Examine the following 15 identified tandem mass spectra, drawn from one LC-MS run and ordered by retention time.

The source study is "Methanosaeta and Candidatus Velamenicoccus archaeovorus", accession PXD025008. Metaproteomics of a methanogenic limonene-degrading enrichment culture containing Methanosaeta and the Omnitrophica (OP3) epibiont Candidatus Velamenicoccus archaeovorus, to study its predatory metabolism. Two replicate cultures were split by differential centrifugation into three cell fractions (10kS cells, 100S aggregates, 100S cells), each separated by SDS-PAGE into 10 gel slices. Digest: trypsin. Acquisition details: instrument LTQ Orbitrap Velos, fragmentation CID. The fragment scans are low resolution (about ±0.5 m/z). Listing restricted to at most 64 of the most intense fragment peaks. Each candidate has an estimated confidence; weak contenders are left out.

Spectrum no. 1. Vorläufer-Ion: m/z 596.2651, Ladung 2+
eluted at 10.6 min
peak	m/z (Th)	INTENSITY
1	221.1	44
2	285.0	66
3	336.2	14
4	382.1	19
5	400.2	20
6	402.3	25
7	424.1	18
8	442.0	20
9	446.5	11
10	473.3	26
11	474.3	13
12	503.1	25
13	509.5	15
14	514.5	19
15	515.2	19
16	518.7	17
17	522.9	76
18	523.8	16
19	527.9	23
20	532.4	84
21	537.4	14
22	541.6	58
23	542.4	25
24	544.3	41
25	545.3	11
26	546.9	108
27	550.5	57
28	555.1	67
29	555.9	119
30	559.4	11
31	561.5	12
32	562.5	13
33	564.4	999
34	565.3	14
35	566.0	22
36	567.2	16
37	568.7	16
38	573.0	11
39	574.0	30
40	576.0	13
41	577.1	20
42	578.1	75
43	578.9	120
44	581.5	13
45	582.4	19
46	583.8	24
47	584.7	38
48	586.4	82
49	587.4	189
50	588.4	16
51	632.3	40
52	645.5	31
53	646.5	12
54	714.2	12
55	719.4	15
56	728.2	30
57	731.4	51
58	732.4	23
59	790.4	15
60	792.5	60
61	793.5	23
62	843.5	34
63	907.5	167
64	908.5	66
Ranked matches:
  M[+15.9949]HDM[+15.9949]TAANLR, confident
Molecular formula: C46H78N16O17S2
Marked peaks:
* 285.0 = b2
* 400.2 = b3
* 402.3 = y3
* 473.3 = y4
* 522.9 = y9²⁺
* 544.3 = y5
* 545.3 = y5 13C
* 546.9 = b4
* 587.4 = parent-H2O²⁺
* 645.5 = y6
* 646.5 = y6 13C
* 792.5 = y7
* 793.5 = y7 13C
* 907.5 = y8
* 908.5 = y8 13C

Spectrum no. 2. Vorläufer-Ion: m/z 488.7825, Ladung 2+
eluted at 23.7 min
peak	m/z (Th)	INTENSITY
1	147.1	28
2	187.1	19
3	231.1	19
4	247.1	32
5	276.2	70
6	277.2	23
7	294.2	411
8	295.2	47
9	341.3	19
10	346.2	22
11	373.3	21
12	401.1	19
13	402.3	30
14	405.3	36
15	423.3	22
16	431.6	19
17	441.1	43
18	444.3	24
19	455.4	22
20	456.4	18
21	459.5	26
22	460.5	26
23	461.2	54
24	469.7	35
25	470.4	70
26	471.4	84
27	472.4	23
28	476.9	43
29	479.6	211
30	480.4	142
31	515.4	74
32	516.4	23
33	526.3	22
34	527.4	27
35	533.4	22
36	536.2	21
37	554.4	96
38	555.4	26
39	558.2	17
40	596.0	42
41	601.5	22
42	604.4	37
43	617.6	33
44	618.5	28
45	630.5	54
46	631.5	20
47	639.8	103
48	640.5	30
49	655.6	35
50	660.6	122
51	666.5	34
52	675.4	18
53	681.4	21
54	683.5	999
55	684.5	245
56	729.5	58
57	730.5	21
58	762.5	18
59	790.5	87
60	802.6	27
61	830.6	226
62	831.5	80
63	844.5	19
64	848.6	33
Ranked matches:
  RVNALEFK, probable
Molecular formula: C44H73N13O12
Marked peaks:
* 147.1 = y1
* 276.2 = y2-H2O
* 294.2 = y2
* 405.3 = y3-H2O
* 479.6 = parent-H2O²⁺
* 554.4 = b5
* 555.4 = b5 13C
* 666.5 = b6-NH3
* 683.5 = b6
* 684.5 = b6 13C
* 830.6 = b7
* 831.5 = b7 13C

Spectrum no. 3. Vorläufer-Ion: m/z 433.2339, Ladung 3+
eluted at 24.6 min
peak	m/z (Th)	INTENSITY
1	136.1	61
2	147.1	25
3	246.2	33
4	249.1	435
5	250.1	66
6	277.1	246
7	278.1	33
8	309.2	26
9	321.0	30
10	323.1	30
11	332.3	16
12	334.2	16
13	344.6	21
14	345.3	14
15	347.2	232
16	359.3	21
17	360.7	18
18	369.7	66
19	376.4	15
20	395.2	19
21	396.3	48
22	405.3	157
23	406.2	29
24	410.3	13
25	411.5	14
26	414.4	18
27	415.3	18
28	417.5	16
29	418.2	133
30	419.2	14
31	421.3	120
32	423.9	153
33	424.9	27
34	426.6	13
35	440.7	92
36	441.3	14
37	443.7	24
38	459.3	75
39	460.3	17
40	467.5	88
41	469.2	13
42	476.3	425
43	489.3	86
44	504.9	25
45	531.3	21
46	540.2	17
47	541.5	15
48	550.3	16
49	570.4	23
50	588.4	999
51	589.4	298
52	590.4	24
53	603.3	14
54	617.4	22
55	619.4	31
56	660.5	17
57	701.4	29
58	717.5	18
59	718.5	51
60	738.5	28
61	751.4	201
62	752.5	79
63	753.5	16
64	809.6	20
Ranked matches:
  QIVAPTAGAAAGDR, probable
Molecular formula: C54H92N18O19
Marked peaks:
* 309.2 = y7²⁺
* 347.2 = y3
* 369.7 = b8²⁺
* 396.3 = b9-H2O²⁺
* 405.3 = b9²⁺
* 418.2 = y4
* 419.2 = y4 13C
* 440.7 = b10²⁺
* 443.7 = y10²⁺
* 467.5 = b11-H2O²⁺
* 476.3 = b11²⁺
* 489.3 = y5
* 504.9 = b12²⁺
* 617.4 = y7
* 738.5 = b8

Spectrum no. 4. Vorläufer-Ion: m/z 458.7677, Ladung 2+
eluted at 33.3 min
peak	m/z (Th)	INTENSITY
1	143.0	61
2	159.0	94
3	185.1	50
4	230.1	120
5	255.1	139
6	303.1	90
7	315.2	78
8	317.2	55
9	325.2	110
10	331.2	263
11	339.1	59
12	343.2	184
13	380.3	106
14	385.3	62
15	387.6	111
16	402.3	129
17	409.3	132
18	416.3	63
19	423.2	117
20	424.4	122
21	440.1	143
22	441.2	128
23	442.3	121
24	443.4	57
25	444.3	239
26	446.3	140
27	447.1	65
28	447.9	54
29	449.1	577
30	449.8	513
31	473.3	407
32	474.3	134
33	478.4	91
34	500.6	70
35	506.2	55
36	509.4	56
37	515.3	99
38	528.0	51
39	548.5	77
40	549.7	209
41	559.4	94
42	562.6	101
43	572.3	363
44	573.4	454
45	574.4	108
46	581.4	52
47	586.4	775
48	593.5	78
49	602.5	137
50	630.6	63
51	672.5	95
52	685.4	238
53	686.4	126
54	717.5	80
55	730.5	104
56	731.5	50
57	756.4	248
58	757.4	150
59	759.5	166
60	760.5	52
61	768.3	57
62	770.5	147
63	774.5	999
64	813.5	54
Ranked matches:
  AAGMIAAALK, confident
Molecular formula: C40H73N11O11S
Marked peaks:
* 143.0 = b2
* 303.1 = a4
* 331.2 = b4 or y3
* 385.3 = y4-NH3
* 402.3 = y4
* 416.3 = a5
* 444.3 = b5
* 449.8 = parent-H2O²⁺
* 473.3 = y5
* 474.3 = y5 13C
* 515.3 = b6
* 586.4 = y6
* 717.5 = y7
* 770.5 = b9
* 774.5 = y8

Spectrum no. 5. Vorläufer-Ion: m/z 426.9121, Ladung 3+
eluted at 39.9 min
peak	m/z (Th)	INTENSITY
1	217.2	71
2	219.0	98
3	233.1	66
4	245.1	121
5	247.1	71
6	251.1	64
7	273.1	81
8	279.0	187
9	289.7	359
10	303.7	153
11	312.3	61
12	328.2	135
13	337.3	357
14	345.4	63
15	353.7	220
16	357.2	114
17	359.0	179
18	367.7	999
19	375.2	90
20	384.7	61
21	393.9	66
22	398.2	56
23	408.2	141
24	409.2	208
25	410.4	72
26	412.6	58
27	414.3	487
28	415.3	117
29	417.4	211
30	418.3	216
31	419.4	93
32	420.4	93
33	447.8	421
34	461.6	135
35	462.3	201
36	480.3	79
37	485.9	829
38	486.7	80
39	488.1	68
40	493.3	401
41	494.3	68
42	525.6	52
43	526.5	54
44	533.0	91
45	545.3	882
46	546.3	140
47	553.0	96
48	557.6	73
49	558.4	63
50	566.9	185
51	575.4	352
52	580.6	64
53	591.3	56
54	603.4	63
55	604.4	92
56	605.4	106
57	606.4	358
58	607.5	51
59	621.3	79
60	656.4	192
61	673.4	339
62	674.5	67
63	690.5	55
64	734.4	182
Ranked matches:
  IHEIIQMGPIK, confident
Molecular formula: C58H99N15O15S
Marked peaks:
* 233.1 = b2-H2O
* 251.1 = b2
* 273.1 = y5²⁺
* 303.7 = b5²⁺
* 337.3 = y6²⁺
* 357.2 = y3
* 367.7 = b6²⁺
* 393.9 = y7²⁺
* 414.3 = y4
* 415.3 = y4 13C
* 493.3 = b4
* 494.3 = b4 13C
* 545.3 = y5
* 546.3 = y5 13C
* 566.9 = b10²⁺
* 606.4 = b5
* 607.5 = b5 13C
* 656.4 = y6-NH3
* 673.4 = y6
* 674.5 = y6 13C
* 734.4 = b6

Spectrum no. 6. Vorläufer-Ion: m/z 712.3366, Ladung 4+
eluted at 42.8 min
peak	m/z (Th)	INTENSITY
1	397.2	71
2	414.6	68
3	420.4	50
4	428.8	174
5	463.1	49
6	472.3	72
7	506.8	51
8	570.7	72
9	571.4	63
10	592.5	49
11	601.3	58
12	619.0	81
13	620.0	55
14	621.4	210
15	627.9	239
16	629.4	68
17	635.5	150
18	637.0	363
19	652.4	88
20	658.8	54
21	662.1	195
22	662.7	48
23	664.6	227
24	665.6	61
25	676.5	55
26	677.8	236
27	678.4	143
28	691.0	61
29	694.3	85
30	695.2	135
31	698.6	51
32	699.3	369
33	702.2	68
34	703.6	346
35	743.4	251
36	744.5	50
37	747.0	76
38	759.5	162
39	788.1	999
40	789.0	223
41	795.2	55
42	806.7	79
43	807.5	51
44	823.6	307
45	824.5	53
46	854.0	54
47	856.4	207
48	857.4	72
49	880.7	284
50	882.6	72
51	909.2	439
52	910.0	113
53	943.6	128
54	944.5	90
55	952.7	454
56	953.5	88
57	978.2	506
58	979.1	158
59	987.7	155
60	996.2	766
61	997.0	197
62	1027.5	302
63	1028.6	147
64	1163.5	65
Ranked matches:
  ERVDQDLSSGNAGYLTGASHEDLQAGR, confident
Molecular formula: C116H184N38O46
Marked peaks:
* 428.8 = b7²⁺
* 570.7 = y11²⁺
* 601.3 = b11²⁺
* 621.4 = y12²⁺
* 635.5 = y19³⁺
* 637.0 = b12²⁺
* 677.8 = y13²⁺
* 743.4 = b6
* 744.5 = b6 13C
* 759.5 = y14²⁺
* 788.1 = y7 or y15²⁺
* 823.6 = y16²⁺
* 854.0 = b16²⁺
* 856.4 = b7
* 857.4 = b7 13C
* 880.7 = y17²⁺
* 882.6 = b17²⁺
* 909.2 = y18²⁺
* 952.7 = y19²⁺
* 996.2 = y20²⁺

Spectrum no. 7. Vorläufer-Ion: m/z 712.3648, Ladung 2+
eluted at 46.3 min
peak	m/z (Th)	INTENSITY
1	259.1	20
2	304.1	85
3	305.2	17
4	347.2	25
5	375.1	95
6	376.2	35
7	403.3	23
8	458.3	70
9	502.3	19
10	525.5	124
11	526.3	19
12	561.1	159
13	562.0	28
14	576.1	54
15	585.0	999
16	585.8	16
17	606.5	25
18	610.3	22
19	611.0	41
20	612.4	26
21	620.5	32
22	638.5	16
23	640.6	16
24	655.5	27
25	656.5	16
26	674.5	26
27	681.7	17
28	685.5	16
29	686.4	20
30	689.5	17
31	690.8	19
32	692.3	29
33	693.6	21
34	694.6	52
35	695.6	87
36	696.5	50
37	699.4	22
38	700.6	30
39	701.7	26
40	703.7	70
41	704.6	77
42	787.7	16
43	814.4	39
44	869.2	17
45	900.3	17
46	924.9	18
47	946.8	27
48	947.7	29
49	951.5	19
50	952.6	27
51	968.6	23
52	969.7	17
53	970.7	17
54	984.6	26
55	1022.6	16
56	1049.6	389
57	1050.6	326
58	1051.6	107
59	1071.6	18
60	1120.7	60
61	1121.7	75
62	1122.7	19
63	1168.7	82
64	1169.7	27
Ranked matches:
  GFVAPYDATVVER, confident
Molecular formula: C65H98N16O20
Marked peaks:
* 304.1 = y2 or b3
* 347.2 = a4
* 375.1 = b4
* 403.3 = y3
* 525.5 = y9²⁺
* 561.1 = y10²⁺
* 674.5 = y6
* 952.6 = y8
* 1049.6 = y9
* 1050.6 = y9 13C

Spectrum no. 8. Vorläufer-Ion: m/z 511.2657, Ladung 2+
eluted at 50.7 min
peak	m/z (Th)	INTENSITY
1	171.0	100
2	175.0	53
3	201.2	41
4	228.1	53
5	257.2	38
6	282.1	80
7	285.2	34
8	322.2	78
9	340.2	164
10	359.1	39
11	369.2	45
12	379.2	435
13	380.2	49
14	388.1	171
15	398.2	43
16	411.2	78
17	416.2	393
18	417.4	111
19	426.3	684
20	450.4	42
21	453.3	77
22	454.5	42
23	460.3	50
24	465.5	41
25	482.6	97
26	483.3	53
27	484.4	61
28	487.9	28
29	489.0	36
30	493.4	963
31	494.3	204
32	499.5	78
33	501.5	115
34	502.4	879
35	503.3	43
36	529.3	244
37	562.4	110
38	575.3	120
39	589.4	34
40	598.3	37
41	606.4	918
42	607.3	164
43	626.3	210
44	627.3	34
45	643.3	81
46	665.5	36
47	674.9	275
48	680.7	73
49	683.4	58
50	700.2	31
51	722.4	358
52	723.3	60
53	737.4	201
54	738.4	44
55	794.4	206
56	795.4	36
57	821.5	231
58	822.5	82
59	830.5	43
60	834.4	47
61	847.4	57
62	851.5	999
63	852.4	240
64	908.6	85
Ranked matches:
  GLGGMLNGFR, confident
Molecular formula: C44H72N14O12S
Marked peaks:
* 171.0 = b2
* 175.0 = y1
* 228.1 = b3
* 257.2 = a4
* 285.2 = b4
* 322.2 = y2
* 369.2 = y6²⁺
* 379.2 = y3
* 380.2 = y3 13C
* 398.2 = b5-H2O
* 416.2 = b5
* 426.3 = y8²⁺
* 493.4 = y4
* 494.3 = y4 13C
* 502.4 = parent-H2O²⁺
* 529.3 = b6
* 606.4 = y5
* 607.3 = y5 13C
* 626.3 = b7-NH3
* 627.3 = b7-NH3 13C
* 643.3 = b7
* 683.4 = b8-NH3
* 700.2 = b8
* 737.4 = y6
* 738.4 = y6 13C
* 794.4 = y7
* 795.4 = y7 13C
* 830.5 = b9-NH3
* 834.4 = y8-NH3
* 847.4 = b9
* 851.5 = y8
* 852.4 = y8 13C

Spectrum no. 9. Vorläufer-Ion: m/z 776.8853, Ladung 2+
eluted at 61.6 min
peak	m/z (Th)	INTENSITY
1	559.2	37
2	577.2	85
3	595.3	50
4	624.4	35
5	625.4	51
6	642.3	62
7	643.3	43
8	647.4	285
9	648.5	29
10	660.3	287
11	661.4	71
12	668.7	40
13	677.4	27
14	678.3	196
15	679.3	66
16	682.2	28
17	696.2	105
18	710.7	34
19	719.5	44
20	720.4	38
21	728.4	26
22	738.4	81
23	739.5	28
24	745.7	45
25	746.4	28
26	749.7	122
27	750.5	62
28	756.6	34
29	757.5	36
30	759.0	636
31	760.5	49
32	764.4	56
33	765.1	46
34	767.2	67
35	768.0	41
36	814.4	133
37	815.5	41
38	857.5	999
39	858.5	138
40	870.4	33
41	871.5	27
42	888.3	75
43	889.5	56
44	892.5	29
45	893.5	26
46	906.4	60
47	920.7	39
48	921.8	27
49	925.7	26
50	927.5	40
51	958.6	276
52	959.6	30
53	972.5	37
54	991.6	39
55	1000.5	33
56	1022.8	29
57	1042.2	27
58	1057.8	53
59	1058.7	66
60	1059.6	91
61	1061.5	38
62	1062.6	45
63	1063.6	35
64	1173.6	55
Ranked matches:
  ESYNTTPLPDFLR, confident
Molecular formula: C70H105N17O23
Marked peaks:
* 577.2 = b5-H2O
* 595.3 = b5
* 647.4 = y5
* 648.5 = y5 13C
* 678.3 = b6-H2O
* 696.2 = b6
* 760.5 = y6
* 857.5 = y7
* 858.5 = y7 13C
* 906.4 = b8
* 958.6 = y8
* 959.6 = y8 13C
* 1059.6 = y9
* 1173.6 = y10

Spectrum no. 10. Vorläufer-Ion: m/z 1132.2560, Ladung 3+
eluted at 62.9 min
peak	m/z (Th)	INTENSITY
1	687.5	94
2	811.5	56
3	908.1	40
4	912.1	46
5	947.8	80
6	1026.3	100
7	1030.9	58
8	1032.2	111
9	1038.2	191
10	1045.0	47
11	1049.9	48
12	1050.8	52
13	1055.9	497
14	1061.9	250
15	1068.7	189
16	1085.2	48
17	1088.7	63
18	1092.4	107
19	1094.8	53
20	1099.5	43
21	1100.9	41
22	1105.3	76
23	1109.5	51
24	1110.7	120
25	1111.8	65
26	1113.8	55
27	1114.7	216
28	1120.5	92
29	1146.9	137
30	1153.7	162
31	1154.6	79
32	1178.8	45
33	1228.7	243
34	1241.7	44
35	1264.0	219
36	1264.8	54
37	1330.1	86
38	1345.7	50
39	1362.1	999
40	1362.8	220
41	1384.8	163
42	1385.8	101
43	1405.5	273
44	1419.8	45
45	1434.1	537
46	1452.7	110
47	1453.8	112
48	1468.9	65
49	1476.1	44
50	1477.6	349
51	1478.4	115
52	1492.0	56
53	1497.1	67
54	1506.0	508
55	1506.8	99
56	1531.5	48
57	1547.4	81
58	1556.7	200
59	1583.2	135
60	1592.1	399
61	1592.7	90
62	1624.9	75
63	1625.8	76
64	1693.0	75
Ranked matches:
  IVATGSGSPVAYGVLEAM[+15.9949]YKPGISVEDGTVLAAR, probable
Molecular formula: C150H244N38O49S
Marked peaks:
* 687.5 = y7
* 912.1 = y17²⁺
* 947.8 = y18²⁺
* 1038.2 = y31³⁺
* 1061.9 = y32³⁺
* 1068.7 = y20²⁺
* 1094.8 = y33³⁺
* 1099.5 = y11-H2O
* 1146.9 = y22²⁺
* 1241.7 = b14-H2O
* 1264.0 = y24²⁺
* 1345.7 = b27-H2O²⁺
* 1362.1 = y26²⁺
* 1384.8 = y14
* 1385.8 = y14 13C
* 1405.5 = y27²⁺
* 1434.1 = y28²⁺ or b29²⁺
* 1477.6 = y29²⁺
* 1506.0 = y30²⁺
* 1547.4 = y31-H2O²⁺
* 1556.7 = y31²⁺
* 1592.1 = y32²⁺

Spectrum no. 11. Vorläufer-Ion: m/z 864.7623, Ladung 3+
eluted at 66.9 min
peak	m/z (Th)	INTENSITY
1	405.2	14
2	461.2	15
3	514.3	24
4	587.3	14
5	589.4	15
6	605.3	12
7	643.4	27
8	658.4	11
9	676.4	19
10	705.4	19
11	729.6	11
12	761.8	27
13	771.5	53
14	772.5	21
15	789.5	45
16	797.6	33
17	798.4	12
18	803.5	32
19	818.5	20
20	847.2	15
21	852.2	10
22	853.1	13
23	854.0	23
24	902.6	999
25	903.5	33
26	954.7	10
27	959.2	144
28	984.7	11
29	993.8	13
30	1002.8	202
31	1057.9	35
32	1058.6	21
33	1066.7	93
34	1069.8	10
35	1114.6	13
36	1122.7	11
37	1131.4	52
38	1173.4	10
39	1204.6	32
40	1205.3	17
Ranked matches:
  AIFEQSIPAINFGVSDVHAEYER, probable
Molecular formula: C117H174N30O37
Marked peaks:
* 761.8 = y13²⁺
* 771.5 = b7-H2O
* 789.5 = b7
* 803.5 = y21³⁺
* 818.5 = y14²⁺
* 854.0 = y15²⁺
* 902.6 = y16²⁺
* 959.2 = y17²⁺
* 1002.8 = y18²⁺
* 1066.7 = y19²⁺
* 1131.4 = y20²⁺

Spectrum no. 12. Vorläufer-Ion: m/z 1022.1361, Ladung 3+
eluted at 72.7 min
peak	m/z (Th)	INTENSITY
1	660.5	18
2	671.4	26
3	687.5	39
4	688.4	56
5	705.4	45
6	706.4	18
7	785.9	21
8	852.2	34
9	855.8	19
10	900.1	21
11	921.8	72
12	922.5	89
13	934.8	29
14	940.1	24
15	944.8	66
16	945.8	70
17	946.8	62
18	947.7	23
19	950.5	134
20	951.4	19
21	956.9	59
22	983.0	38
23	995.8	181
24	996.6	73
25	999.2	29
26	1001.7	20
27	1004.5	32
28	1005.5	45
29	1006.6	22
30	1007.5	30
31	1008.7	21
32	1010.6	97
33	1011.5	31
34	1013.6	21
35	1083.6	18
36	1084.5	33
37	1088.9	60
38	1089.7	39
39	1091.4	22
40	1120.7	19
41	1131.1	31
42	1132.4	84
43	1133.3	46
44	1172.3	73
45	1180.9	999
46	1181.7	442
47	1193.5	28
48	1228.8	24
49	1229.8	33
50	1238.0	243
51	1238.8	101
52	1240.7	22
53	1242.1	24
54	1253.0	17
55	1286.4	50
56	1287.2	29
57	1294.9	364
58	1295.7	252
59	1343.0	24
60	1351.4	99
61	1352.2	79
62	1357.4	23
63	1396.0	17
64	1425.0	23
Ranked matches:
  TDFINNPSWTWMTTEQDIGSHSIEVR, probable
Molecular formula: C134H198N36O45S
Marked peaks:
* 705.4 = b6
* 706.4 = b6 13C
* 950.5 = y24³⁺
* 995.8 = y17²⁺
* 1132.4 = y19²⁺
* 1180.9 = y20²⁺
* 1238.0 = y21²⁺
* 1240.7 = y11
* 1294.9 = y22²⁺
* 1351.4 = y23²⁺

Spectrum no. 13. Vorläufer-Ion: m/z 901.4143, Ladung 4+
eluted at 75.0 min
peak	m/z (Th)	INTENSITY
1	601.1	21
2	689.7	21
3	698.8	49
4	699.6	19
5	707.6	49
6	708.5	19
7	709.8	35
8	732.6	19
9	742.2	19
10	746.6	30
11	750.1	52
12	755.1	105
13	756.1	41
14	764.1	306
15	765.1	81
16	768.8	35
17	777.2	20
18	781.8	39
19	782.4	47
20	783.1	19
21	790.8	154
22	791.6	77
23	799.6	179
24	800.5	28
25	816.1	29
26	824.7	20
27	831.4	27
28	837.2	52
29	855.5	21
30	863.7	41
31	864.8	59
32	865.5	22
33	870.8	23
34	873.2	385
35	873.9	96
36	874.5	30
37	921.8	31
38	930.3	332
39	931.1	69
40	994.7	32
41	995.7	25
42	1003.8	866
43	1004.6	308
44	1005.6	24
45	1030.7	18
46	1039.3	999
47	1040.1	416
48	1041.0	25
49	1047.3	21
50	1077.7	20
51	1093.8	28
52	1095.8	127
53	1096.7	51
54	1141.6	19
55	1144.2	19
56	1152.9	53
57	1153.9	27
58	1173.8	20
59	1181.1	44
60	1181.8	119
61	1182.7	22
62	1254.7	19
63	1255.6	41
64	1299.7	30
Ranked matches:
  YYHVNADMTFGNLAFNPDDYHAAVDEVIAAMK, probable
Molecular formula: C162H232N40O50S2
Marked peaks:
* 764.1 = b13²⁺
* 799.6 = b14²⁺
* 873.2 = y16²⁺
* 930.3 = y17²⁺ or b16²⁺
* 1003.8 = y18²⁺
* 1039.3 = y19²⁺
* 1095.8 = y20²⁺
* 1181.1 = y22²⁺
* 1299.7 = b11

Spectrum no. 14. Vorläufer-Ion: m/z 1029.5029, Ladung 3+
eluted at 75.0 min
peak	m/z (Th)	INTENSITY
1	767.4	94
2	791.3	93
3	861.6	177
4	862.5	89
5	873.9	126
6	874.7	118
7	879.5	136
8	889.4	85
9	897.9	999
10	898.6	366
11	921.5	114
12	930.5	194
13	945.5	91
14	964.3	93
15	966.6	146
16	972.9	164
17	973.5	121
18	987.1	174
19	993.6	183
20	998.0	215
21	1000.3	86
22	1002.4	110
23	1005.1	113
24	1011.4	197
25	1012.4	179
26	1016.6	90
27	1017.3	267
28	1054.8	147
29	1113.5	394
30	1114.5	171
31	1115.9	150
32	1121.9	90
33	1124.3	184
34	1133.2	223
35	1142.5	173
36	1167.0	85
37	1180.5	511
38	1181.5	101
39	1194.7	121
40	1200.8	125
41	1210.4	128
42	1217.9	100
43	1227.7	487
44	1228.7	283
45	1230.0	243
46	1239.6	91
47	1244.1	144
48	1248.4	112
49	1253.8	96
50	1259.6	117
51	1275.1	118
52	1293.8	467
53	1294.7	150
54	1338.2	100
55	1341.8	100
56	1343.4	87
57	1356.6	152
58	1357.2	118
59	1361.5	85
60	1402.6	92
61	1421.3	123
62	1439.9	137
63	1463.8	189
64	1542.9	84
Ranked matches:
  AASISAVSDNLITGELGFINPDYYEAEAR, probable
Molecular formula: C136H208N34O48
Marked peaks:
* 873.9 = b18²⁺
* 930.5 = b19²⁺
* 972.9 = y17²⁺
* 1016.6 = y8
* 1113.5 = y9
* 1114.5 = y9 13C
* 1142.5 = b12
* 1200.8 = y21²⁺
* 1227.7 = y10
* 1228.7 = y10 13C
* 1244.1 = y22²⁺
* 1293.8 = y23²⁺
* 1356.6 = b26²⁺
* 1421.3 = b27²⁺
* 1542.9 = b16

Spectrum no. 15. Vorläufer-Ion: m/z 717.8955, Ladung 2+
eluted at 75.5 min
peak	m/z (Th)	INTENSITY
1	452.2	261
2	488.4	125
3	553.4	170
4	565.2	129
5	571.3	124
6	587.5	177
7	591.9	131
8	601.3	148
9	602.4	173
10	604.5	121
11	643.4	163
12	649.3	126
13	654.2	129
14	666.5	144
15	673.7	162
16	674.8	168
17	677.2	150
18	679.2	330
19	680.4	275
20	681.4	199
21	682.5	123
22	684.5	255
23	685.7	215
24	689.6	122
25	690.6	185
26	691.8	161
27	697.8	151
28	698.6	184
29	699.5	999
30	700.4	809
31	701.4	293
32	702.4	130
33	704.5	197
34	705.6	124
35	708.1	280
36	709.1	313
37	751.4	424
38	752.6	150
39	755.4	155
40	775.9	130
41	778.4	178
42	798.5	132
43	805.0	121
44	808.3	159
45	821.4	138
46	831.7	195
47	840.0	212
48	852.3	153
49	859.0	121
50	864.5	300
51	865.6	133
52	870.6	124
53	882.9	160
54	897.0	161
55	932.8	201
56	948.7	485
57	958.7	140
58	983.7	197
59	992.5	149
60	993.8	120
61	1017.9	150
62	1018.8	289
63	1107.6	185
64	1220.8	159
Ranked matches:
  LTLDQLADIFTGK, confident
Molecular formula: C65H107N15O21
Marked peaks:
* 452.2 = y4
* 553.4 = b5-H2O
* 571.3 = b5
* 680.4 = y6
* 684.5 = b6
* 709.1 = parent-H2O²⁺
* 751.4 = y7
* 752.6 = y7 13C
* 755.4 = b7
* 864.5 = y8
* 865.6 = y8 13C
* 983.7 = b9
* 992.5 = y9
* 1107.6 = y10
* 1220.8 = y11